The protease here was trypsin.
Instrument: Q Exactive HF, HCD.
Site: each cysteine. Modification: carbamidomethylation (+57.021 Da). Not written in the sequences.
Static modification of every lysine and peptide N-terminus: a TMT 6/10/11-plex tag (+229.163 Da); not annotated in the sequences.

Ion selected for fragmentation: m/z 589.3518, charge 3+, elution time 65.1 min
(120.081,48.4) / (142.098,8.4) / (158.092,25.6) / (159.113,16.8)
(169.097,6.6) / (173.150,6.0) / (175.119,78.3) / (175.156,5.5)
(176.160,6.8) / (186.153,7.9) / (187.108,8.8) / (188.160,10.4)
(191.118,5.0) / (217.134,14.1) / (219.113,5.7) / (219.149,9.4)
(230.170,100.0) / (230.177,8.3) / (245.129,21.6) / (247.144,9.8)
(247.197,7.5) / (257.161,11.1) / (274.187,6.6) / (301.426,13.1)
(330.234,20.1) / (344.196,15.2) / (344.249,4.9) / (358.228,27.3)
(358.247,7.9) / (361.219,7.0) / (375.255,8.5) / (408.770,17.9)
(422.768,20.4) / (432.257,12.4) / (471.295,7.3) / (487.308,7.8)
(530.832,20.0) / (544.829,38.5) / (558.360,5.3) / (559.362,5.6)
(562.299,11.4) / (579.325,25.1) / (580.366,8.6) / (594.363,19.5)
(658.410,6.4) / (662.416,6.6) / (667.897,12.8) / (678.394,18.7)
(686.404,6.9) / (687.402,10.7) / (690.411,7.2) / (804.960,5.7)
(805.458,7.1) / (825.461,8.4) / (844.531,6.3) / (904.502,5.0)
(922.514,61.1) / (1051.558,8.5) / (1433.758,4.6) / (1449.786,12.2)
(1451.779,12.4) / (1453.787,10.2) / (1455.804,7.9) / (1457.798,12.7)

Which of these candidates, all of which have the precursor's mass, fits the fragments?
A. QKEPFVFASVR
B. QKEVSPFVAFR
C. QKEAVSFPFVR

Answer A: QKEPFVFASVR. Matched fragment ions of the b and y series: 17 for A, 8 for B and 8 for C.

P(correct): 0.99
Peak annotations: 175.119 -> y1 | 274.187 -> y2 | 361.219 -> y3 | 432.257 -> y4 | 579.325 -> y5 | 678.394 -> y6 | 825.461 -> y7 | 922.514 -> y8 | 1051.558 -> y9 | 358.228 -> b1 | 358.247 -> b2^2+ | 844.531 -> b3 | 422.768 -> b3^2+ | 471.295 -> b4^2+ | 544.829 -> b5^2+ | 594.363 -> b6^2+ | 667.897 -> b7^2+ | 158.092 -> y1-17 | 257.161 -> y2-17 | 344.196 -> y3-17 | 562.299 -> y5-17 | 904.502 -> y8-18 | 330.234 -> a1 | 159.113 -> int(SV-28) | 169.097 -> int(SV-18) | 187.108 -> int(SV) | 191.118 -> int(FA-28) | 217.134 -> int(PF-28) | 219.113 -> int(FA) | 219.149 -> int(FV-28) | 245.129 -> int(PF) | 247.144 -> int(FV) | 487.308 -> int(KE) | 120.081 -> Imm-F | 230.170 -> cleaved tag